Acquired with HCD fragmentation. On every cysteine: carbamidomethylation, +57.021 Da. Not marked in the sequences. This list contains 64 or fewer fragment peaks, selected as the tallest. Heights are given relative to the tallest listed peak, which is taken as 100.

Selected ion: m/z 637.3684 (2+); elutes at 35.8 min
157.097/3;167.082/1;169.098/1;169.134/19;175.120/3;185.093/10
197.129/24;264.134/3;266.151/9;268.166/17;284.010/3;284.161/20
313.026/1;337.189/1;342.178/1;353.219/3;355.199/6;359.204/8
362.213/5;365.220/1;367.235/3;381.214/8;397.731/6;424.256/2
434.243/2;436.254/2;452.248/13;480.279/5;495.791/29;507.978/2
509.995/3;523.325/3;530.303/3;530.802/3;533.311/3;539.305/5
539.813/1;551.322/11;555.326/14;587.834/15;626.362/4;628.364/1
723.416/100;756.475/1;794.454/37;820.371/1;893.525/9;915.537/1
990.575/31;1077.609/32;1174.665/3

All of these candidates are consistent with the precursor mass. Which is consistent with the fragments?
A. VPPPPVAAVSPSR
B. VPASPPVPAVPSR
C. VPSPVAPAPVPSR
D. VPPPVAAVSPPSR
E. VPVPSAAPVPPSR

Select C (VPSPVAPAPVPSR). b and y ions matched: 8 for A, 12 for B, 21 for C, 8 for D and 15 for E.

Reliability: 0.99
Explained peaks: 157.097: internal-PS-CO, 167.082: internal-PS-H2O, 169.098: internal-AP, 169.134: a2+, 175.120: y1+, 185.093: internal-PS, 197.129: b2+, 266.151: b3-H2O+, 268.166: internal-PVA, 284.161: b3+, 337.189: internal-APAP, 342.178: y3-NH3+, 353.219: a4+, 355.199: internal-SPVA, 359.204: y3+, 362.213: y7++, 365.220: internal-PVAP, 381.214: b4+, 397.731: y8++, 436.254: internal-PVAPA, 452.248: internal-PSPVA, 480.279: b5+, 495.791: y10++, 523.325: a6+, 530.303: y11-H2O++, 530.802: y11-H2O++ 13C, 533.311: b6-H2O+, 539.305: y11++, 551.322: b6+, 555.326: y5+, 587.834: y12++, 626.362: y6+, 628.364: parent-H2O++, 723.416: y7+, 794.454: y8+, 893.525: y9+, 915.537: b10+, 990.575: y10+, 1077.609: y11+, 1174.665: y12+